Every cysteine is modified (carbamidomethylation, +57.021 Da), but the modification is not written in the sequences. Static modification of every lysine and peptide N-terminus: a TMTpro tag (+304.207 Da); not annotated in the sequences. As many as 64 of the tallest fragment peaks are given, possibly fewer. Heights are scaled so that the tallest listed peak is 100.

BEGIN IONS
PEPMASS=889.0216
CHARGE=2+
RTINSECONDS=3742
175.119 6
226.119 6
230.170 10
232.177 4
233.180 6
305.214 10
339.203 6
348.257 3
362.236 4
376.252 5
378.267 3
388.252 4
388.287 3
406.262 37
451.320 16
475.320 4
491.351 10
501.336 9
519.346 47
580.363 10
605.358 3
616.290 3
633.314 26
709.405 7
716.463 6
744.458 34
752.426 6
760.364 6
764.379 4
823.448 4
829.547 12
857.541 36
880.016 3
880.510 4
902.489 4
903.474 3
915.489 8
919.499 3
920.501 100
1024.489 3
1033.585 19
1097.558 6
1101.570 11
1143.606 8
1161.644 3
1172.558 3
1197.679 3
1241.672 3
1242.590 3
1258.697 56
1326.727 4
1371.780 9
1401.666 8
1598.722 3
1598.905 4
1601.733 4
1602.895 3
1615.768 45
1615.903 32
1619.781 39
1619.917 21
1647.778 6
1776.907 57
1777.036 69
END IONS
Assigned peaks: 226.119 [internal-PQ], 305.214 [cleaved tag], 339.203 [internal-LPQ], 378.267 [a1], 406.262 [b1], 451.320 [y1], 491.351 [a2], 501.336 [b2-H2O], 519.346 [b2], 580.363 [y2], 709.405 [y3], 716.463 [a4], 744.458 [b4], 823.448 [y4], 829.547 [a5], 857.541 [b5], 880.016 [precursor-H2O^2], 880.510 [precursor-NH3^2], 902.489 [y5-H2O], 903.474 [y5-NH3], 920.501 [y5], 1033.585 [y6], 1161.644 [y7], 1197.679 [b8], 1241.672 [y8-NH3], 1258.697 [y8], 1326.727 [b9], 1371.780 [y9], 1777.036 [precursor]
Call: TLPQLPNEEK
How sure: confident, 99%
Modifications: only the fixed ones | Molecular formula: C67[13C]14H135N15[15N]4O24 | Calculated mass: 1776.0278 Da | Bonds covered: 9 of 9 | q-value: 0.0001

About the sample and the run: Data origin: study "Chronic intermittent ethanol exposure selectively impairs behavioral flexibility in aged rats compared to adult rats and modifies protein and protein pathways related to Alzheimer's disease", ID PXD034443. Organism: Rattus norvegicus. Sample details: material: hippocampus; time: aged (70 weeks old at start); tmt mix: ethanol gavage and water gavage rats; fraction: 3. Peptides were generated by digestion with trypsin. Spectrometer: Q Exactive HF.